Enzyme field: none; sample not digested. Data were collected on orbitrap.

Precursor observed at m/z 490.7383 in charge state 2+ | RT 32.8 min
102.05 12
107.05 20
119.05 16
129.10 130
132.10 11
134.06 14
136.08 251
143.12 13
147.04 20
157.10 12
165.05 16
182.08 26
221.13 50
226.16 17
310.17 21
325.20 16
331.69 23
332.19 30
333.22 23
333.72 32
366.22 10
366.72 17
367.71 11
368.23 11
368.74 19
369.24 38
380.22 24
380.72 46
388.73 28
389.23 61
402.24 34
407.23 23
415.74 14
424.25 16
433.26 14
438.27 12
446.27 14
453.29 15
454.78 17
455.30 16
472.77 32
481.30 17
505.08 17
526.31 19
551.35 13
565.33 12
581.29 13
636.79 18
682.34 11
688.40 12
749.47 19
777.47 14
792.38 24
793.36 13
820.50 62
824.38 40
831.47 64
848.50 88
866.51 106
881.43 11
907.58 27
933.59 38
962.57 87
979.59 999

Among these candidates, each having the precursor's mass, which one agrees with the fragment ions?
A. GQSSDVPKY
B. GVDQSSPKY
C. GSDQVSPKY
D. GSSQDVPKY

B, namely GVDQSSPKY.

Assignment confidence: 98%
Marked peaks: 182.08 is y1 +Y, 310.17 is y2 +K, 407.23 is y3 +P, 581.29 is y5 +SS, 824.38 is y7 +DQ, 157.10 is b2 +GV, 129.10 is a2, 136.08 is imm(Y)